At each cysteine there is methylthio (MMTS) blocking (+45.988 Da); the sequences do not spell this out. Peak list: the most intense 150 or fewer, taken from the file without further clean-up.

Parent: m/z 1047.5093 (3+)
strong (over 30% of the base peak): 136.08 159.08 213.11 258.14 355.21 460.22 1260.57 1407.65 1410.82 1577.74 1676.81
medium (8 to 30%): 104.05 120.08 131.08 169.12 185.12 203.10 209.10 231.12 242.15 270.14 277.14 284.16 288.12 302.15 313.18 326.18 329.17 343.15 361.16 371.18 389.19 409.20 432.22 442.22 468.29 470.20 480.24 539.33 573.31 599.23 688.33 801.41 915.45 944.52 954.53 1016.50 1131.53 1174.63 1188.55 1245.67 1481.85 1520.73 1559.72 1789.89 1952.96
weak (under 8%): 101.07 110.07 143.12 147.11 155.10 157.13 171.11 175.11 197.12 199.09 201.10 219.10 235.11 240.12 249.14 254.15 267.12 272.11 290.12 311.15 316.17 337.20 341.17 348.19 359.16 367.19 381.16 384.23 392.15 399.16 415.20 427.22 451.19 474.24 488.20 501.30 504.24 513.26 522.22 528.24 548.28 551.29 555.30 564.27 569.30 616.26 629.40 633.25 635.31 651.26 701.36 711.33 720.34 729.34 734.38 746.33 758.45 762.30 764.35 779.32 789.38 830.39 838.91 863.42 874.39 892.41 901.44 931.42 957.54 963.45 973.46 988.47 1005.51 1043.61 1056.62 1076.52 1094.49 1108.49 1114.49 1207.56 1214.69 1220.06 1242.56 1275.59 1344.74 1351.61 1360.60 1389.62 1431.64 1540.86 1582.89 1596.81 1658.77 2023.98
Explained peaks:
| m/z | ion |
|---|---|
| 147.11 | y1+ +K |
| 355.21 | y3+ +HA |
| 468.29 | y4+ +I |
| 539.33 | y5+ +A |
| 688.33 | y6+ +C |
| 801.41 | y7+ +L |
| 915.45 | y8+ +N |
| 1016.50 | y9+ +T |
| 1131.53 | y10+ +D |
| 1260.57 | y11+ +E |
| 1407.65 | y12+ +F |
| 1520.73 | y13+ +L |
| 1577.74 | y14+ +G |
| 789.38 | y14++ |
| 1676.81 | y15+ +V |
| 838.91 | y15++ |
| 1789.89 | y16+ +L |
| 1952.96 | y17+ +Y |
| 2023.98 | y18+ +A |
| 159.08 | b2+ +SA |
| 258.14 | b3+ +V |
| 389.19 | b4+ +M |
| 460.22 | b5+ +A |
| 573.31 | b6+ +L |
| 701.36 | b7+ +Q |
| 830.39 | b8+ +E |
| 901.44 | b9+ +A |
| 988.47 | b10+ +S |
| 1188.55 | b12+ +EA |
| 1351.61 | b13+ +Y |
| 337.20 | y3-H2O+ |
| 1114.49 | y10-NH3+ |
| 1242.56 | y11-H2O+ |
| 1389.62 | y12-H2O+ |
| 1559.72 | y14-H2O+ |
| 1275.59 | y23-H2O++ |
| 371.18 | b4-H2O+ |
| 555.30 | b6-H2O+ |
| 209.10 | HA internal |
| 231.12 | VM internal |
| 235.11 | AY internal |
| 288.12 | EAS internal |
| 302.15 | AVM internal |
| 313.18 | ALQ internal |
| 316.17 | MAL internal |
| 348.19 | AYL internal |
| 359.16 | ASEA internal |
| 392.15 | FED internal |
| 104.05 | imm M |
| 110.07 | imm H |
| 120.08 | imm F |
| 136.08 | imm Y |
Candidate peptides: {"SAVMALQEASEAYLVGLFEDTNLCAIHAK": "99%"}
Elemental formula: C137H218N34O44S3 | Calculated mass: 3139.5028 Da | Precursor mass error: +1.0 ppm | Explained intensity: 53% | Backbone bonds with an ion: 26 of 28 | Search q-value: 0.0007 | Protein: Histone H3.2 (H3-I, P84229) | Protein's organism: Gallus gallus | Observed mass: 3139.506 Da | Cleavage: one end was not made by the enzyme | Order taken from the database: S1-A2, H27-A28

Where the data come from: Organism: Gallus gallus. The sample: strain: specific-pathogen-free White Leghorn; material: spleen; time: 4 days post-infection. Enzyme used for proteolysis: trypsin. Mass spectrometer used: Q Exactive.